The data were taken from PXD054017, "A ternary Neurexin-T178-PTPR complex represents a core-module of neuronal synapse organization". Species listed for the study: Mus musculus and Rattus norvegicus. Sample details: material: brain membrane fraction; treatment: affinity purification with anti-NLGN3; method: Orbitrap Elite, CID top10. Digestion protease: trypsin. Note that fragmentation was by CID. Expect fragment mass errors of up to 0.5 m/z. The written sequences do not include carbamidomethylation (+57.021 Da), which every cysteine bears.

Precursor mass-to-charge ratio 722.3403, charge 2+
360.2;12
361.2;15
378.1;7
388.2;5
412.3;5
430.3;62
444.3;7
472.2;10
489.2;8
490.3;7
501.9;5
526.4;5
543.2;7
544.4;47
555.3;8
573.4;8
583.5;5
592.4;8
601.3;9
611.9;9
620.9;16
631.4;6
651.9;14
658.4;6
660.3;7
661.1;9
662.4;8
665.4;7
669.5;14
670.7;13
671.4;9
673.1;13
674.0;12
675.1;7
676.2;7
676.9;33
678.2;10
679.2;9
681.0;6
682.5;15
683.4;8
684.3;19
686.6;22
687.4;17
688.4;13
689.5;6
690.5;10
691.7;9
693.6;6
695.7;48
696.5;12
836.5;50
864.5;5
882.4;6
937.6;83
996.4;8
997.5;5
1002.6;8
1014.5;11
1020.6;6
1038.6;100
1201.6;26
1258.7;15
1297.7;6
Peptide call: ANGYTTEYNPSVK, 99%
Monoisotopic mass: 1442.6678 Da; Error: -1.2 ppm; Share of listed intensity explained: 49%; Precursor neutral mass: 1442.666 Da; Residues whose order the peaks leave open: A1-N2, E7-Y8, P10-V12
Labelled peaks: [(1038.6, "y(9)"), (937.6, "y(8)"), (430.3, "y(4)"), (836.5, "y(7)"), (544.4, "y(5)"), (1201.6, "y(10)"), (620.9, "y(11)-H2O²⁺"), (1258.7, "y(11)"), (1014.5, "b(9)"), (601.3, "y(10)²⁺"), (592.4, "y(10)-H2O²⁺"), (996.4, "b(9)-H2O"), (489.2, "b(5)-H2O"), (1297.7, "b(12)"), (1020.6, "y(9)-H2O"), (882.4, "b(8)-H2O"), (526.4, "y(5)-H2O"), (412.3, "y(4)-H2O"), (388.2, "b(4)-H2O")]